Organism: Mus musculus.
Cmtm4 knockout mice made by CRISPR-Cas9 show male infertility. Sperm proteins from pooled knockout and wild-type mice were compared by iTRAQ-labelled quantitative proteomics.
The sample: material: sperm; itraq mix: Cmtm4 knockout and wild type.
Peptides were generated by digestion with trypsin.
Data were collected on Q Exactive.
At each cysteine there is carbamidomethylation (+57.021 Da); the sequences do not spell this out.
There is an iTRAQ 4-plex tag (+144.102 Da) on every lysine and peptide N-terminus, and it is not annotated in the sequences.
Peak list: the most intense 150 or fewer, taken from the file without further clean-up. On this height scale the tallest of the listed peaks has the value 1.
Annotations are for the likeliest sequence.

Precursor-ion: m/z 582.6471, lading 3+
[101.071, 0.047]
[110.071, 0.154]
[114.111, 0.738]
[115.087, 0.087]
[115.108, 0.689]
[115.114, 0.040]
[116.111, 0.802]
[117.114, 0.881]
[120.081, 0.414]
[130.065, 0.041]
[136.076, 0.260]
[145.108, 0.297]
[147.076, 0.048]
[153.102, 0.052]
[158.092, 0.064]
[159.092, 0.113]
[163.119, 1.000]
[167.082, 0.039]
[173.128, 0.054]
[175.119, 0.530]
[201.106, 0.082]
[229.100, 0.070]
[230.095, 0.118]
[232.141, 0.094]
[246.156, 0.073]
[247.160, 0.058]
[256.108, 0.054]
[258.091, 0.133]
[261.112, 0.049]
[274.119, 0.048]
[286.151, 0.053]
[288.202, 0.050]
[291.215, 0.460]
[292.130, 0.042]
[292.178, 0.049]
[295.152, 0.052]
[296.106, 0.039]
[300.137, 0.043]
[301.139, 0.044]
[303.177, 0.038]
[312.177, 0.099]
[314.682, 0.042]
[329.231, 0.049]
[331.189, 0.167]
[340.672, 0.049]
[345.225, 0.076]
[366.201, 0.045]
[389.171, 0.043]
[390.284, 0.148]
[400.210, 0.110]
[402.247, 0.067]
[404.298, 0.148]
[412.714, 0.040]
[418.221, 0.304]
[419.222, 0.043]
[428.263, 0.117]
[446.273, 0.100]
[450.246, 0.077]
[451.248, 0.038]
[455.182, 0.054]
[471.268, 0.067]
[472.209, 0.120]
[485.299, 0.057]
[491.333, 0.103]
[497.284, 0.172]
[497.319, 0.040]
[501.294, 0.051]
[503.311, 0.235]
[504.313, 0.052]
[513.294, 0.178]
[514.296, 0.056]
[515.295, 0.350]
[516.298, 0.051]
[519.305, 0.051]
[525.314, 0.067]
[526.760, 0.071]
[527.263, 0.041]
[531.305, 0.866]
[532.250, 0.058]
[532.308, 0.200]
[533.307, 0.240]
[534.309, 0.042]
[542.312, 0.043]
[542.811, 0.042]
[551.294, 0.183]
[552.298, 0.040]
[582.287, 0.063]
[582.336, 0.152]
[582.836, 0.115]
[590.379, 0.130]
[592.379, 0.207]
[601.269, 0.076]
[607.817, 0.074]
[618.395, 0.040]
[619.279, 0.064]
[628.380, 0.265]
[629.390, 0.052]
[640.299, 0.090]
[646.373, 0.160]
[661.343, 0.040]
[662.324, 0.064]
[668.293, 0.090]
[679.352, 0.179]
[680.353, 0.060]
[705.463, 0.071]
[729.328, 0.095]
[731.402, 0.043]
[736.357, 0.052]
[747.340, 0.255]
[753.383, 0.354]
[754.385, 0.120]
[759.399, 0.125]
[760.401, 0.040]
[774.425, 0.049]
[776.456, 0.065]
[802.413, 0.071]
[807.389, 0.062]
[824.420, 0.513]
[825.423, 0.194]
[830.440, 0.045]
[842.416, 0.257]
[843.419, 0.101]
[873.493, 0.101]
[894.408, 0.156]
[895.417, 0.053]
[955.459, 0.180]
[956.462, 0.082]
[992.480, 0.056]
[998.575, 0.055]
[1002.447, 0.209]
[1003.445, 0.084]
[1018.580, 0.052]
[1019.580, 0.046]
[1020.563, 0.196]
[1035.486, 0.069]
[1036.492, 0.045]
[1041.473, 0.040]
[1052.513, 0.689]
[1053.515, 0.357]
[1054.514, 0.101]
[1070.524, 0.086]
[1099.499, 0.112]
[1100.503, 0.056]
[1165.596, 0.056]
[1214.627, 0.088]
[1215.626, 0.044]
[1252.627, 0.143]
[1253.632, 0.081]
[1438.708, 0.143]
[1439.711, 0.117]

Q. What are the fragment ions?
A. 291.22 y1; 390.28 y2; 491.33 y3; 592.38 y4; 705.46 y5; 532.25 b4; 619.28 b5; 747.34 b6; 894.41 b7; 1041.47 b8; 601.27 b5-H2O; 729.33 b6-H2O; 1438.71 b12-NH3; 232.14 a1; 101.07 Imm-Q; 120.08 Imm-F; 145.11 whole tag; 114.11 tag reporter; 115.11 tag reporter; 115.11 tag reporter; 116.11 tag reporter; 117.11 tag reporter; 895.42 b7 isotope; 1439.71 b12-NH3 isotope

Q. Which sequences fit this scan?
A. DTNGSQFFITTVK
Assignment confidence: near certain, 99%
Runners-up: none found

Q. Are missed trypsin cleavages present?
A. There are none.